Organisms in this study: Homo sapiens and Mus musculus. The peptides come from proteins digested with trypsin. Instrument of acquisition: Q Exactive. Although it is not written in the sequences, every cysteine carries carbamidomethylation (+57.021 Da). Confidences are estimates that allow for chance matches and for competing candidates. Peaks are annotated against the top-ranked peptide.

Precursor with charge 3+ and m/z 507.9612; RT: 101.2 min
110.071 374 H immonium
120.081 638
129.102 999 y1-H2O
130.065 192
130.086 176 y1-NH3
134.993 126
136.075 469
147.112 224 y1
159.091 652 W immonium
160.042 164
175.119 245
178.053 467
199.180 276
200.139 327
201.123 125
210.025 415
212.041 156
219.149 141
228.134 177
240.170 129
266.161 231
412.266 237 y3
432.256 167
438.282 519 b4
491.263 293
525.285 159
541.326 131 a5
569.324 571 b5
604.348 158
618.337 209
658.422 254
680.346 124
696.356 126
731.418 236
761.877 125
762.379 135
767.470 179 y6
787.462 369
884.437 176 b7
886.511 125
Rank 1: RAPLMWELIHKK (near certain)
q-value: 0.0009; Protein: 12S rRNA N(4)-cytidine methyltransferase METTL15 (METTL15, A6NJ78); Residues: 370-381; Observed mass: 1520.862 Da; Stretches of unproven order: R1-L4, H10-K11